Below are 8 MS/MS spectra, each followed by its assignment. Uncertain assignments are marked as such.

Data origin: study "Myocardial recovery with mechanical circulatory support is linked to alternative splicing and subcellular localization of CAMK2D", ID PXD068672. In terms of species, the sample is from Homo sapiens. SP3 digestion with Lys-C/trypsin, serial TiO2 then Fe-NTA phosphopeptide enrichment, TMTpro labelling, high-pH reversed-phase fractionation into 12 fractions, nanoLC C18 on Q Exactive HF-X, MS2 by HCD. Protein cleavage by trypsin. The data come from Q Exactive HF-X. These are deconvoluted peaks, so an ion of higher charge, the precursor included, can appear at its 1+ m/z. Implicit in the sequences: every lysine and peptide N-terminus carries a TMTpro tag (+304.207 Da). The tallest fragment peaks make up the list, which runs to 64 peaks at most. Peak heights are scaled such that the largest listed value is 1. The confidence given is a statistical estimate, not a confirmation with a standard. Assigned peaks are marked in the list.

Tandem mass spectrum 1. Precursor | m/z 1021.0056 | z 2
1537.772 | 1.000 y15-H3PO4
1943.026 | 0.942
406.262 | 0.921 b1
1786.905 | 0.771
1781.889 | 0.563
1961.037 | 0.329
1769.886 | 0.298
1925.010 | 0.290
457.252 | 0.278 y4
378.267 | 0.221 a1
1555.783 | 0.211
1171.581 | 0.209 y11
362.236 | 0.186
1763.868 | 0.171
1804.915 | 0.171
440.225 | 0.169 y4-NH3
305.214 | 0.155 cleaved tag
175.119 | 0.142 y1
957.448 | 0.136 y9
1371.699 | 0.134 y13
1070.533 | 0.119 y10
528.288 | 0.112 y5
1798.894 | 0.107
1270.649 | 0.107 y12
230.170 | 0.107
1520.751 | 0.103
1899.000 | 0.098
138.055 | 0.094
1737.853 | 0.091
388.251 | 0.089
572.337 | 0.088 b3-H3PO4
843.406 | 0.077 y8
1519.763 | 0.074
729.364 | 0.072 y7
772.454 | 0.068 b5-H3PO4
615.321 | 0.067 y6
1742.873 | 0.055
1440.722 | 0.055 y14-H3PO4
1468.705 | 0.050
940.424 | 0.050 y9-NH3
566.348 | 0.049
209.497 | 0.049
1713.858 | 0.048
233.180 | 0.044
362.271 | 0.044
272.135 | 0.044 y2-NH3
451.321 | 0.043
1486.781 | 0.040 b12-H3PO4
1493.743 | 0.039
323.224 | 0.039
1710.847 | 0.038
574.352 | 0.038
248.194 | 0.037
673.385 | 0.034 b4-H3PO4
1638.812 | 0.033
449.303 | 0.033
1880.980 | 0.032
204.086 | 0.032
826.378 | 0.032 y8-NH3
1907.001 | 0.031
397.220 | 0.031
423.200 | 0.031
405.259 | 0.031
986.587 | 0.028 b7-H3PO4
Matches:
  TPS(ph)TVTLNNNSAPANR, probability 95%
Modifications: phosphorylation on S3 | Molecular formula: C75[13C]7H139N24[15N]2O32P | Matched intensity: 44% | From protein: Kinase D-interacting substrate of 220 kDa (KIDINS220, Q9ULH0) | Residues the ladder does not order: P2-S3, P13-N15

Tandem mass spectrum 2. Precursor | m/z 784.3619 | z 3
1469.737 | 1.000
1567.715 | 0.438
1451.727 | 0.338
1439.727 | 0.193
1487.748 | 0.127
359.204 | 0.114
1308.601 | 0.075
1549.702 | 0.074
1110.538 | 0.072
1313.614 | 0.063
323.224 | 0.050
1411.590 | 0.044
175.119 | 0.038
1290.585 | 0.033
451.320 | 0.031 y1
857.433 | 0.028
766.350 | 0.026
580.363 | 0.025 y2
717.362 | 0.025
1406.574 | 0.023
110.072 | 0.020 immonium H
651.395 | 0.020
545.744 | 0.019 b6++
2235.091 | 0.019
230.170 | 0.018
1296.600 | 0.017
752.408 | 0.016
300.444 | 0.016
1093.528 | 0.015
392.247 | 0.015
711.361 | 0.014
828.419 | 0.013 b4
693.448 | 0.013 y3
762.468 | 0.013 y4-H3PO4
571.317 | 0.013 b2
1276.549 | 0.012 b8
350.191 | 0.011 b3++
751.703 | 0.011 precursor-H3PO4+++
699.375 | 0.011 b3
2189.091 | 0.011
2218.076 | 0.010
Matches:
  EHQEM(ox)DEGSQS(ph)LEK, probability 70%
  EHQEM(ox)DEGS(ph)QSLEK, probability 20%
Same sequence; the site is what is uncertain.
From protein: Protein ELYS (AHCTF1, Q8WYP5)

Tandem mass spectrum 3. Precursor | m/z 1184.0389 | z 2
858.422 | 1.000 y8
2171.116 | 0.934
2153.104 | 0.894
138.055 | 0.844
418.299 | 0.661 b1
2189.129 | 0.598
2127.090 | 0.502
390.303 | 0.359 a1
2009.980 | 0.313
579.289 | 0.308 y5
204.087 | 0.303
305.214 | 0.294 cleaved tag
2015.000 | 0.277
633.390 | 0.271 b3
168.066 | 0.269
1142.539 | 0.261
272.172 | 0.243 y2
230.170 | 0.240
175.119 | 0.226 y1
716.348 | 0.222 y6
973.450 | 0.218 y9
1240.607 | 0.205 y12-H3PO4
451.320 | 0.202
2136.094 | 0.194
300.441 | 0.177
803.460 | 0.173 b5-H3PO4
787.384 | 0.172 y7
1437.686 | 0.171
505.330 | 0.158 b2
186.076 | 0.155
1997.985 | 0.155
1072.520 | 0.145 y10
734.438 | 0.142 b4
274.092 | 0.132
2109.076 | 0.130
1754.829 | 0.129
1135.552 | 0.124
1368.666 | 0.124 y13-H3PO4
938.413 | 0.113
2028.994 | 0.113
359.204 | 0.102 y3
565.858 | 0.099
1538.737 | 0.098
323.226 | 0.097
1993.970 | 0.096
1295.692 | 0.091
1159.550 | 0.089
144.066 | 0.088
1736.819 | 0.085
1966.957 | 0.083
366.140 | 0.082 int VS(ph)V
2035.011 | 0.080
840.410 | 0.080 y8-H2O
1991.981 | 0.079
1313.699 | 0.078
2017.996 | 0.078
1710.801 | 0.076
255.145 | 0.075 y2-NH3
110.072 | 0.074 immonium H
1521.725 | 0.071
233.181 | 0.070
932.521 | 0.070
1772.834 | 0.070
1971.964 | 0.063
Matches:
  ISQTS(ph)QVS(ph)VDAAHGYSPR, probability 98%
Modifications: phosphorylation on S5 and phosphorylation on S8 | Molecular formula: C88[13C]7H154N26[15N]2O38P2 | Matched intensity: 38% | From protein: Ryanodine receptor 2 (RYR2, Q92736) | Residues the ladder does not order: S5-S8, G14-Y15

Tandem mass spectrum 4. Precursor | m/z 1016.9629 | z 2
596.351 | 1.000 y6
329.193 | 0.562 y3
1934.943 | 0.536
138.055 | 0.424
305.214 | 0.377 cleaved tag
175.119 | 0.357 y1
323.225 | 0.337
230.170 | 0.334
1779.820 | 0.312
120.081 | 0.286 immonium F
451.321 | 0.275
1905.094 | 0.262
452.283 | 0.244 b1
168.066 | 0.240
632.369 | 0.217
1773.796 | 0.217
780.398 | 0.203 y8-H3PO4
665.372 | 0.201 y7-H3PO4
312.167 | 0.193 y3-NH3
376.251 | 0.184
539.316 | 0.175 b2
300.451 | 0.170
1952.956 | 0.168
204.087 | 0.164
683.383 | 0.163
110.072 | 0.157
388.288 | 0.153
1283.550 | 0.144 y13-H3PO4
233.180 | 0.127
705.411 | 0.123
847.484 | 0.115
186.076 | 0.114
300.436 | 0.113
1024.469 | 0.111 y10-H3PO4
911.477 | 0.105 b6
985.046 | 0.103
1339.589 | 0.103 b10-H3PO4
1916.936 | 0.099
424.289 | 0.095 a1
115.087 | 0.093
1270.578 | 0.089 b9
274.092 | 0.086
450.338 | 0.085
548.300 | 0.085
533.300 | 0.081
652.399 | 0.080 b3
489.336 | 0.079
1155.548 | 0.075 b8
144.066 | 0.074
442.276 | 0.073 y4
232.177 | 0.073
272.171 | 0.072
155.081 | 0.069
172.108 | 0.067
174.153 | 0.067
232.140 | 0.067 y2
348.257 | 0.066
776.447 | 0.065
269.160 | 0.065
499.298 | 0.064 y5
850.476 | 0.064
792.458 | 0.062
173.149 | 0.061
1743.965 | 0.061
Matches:
  FSIGSDEDDS(ph)PGLPGR, probability 99%
Modifications: phosphorylation on S10 | Molecular formula: C77[13C]7H131N20[15N]2O34P | Matched intensity: 42% | From protein: Anion exchange protein 3 (SLC4A3, P48751) | Residues the ladder does not order: G4-D6, E7-D8

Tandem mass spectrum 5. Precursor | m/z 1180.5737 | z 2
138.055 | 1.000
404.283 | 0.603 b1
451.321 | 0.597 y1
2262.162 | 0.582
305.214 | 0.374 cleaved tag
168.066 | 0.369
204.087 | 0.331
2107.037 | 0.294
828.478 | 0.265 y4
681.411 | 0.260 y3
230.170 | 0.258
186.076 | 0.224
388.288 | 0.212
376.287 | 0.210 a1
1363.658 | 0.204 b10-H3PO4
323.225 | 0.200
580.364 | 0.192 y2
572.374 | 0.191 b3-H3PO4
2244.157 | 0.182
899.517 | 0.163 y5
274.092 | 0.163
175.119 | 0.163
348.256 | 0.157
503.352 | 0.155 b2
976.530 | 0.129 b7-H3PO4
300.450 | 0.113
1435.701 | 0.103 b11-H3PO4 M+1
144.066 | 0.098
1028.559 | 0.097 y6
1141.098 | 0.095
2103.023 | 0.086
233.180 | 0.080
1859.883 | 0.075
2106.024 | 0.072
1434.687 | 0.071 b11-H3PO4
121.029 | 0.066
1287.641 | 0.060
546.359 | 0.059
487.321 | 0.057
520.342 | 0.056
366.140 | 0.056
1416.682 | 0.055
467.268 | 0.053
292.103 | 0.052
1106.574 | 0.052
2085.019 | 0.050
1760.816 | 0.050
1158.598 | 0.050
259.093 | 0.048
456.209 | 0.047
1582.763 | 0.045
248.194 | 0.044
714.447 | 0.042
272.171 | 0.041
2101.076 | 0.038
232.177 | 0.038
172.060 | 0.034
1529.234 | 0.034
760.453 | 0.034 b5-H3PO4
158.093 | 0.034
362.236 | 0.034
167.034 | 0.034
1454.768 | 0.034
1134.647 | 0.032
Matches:
  VVS(ph)STSEEEEAFTEK, probability 85%
  VVSS(ph)TSEEEEAFTEK, probability 10%
Same sequence; the site is what is uncertain.
Modifications: phosphorylation on S3 | Molecular formula: C86[13C]14H161N18[15N]4O40P | Matched intensity: 38% | From protein: Oxidation resistance protein 1 (OXR1, Q8N573) | Residues the ladder does not order: S3-E9

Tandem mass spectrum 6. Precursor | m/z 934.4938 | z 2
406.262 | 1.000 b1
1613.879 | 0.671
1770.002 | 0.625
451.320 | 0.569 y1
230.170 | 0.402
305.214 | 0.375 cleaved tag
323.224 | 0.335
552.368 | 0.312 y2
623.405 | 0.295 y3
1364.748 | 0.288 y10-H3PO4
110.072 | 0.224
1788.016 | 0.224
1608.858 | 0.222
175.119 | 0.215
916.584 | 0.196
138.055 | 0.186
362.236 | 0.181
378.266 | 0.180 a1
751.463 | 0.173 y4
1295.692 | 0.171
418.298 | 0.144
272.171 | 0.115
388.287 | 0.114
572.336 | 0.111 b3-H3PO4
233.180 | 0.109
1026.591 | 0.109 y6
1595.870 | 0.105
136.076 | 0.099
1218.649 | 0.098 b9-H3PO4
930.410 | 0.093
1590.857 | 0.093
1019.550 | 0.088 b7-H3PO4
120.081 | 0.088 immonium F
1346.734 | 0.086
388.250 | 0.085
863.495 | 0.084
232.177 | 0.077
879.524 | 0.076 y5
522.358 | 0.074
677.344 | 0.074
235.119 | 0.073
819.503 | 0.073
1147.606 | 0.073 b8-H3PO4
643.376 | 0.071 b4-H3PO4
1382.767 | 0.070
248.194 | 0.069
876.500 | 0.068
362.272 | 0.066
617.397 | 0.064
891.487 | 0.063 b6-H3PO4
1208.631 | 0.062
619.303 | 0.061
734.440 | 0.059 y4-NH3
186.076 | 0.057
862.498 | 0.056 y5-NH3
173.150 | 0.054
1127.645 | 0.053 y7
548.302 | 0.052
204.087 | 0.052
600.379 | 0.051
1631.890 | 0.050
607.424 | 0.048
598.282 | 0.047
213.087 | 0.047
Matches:
  TPS(ph)ATFQQATK, probability 95%
Modifications: phosphorylation on S3 | Molecular formula: C67[13C]14H133N16[15N]4O27P | Matched intensity: 41% | From protein: Histone-lysine N-methyltransferase 2A (KMT2A, Q03164) | Residues the ladder does not order: P2-A4

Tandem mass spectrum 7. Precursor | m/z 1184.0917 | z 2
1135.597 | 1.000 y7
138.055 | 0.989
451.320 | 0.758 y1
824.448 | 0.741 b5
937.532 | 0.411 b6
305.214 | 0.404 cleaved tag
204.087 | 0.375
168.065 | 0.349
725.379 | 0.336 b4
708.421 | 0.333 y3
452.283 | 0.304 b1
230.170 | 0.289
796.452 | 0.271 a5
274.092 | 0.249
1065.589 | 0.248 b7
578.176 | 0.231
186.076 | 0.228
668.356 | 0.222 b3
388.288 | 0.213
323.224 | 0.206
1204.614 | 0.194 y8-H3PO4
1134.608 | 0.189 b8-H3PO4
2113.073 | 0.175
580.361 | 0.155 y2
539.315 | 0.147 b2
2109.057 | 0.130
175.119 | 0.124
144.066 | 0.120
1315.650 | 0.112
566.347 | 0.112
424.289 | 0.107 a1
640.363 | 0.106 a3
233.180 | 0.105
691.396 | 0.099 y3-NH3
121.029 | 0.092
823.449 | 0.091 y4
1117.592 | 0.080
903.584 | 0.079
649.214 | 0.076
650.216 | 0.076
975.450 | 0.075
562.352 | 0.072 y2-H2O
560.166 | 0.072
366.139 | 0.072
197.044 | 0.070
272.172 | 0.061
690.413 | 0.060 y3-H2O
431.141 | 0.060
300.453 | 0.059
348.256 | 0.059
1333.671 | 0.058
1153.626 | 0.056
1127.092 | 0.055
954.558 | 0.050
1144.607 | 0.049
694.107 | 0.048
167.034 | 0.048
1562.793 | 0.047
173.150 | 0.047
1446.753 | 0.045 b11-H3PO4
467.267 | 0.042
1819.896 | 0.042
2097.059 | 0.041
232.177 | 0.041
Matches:
  FSEGVLQS(ph)PSQDQEK, probability 95%
Modifications: phosphorylation on S8 | Molecular formula: C87[13C]14H162N21[15N]4O37P | Matched intensity: 53% | From protein: 182 kDa tankyrase-1-binding protein (TNKS1BP1, Q9C0C2) | Residues the ladder does not order: P9-Q11

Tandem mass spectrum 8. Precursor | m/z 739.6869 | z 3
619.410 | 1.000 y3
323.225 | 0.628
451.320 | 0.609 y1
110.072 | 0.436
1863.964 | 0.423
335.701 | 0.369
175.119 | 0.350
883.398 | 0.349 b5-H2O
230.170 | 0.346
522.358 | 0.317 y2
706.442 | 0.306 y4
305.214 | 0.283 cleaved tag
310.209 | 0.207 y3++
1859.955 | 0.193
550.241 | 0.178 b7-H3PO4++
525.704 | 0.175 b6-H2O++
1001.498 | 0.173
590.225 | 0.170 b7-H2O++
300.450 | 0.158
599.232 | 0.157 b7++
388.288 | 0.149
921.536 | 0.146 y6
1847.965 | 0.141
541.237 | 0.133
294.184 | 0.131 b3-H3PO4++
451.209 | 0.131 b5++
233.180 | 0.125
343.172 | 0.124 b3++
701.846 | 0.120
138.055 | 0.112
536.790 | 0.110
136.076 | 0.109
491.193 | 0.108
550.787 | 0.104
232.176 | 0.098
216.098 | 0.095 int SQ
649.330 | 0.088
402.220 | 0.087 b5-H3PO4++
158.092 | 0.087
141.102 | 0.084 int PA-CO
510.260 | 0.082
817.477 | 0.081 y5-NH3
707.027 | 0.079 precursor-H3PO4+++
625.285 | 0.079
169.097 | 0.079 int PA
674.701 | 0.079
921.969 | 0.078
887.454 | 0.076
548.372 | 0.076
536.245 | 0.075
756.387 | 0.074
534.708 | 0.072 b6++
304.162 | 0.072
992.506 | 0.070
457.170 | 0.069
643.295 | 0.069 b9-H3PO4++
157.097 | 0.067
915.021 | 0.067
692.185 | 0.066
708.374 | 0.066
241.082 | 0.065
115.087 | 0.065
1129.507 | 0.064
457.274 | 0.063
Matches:
  GRS(ph)TDS(ph)EVSQSPAK, probability 95%
Modifications: phosphorylation on S3 and phosphorylation on S6 | Molecular formula: C73[13C]14H149N21[15N]4O37P2 | Matched intensity: 45% | From protein: CCR4-NOT transcription complex subunit 3 (CNOT3, O75175) | Residues the ladder does not order: G1-S3, T4-D5, S9-Q10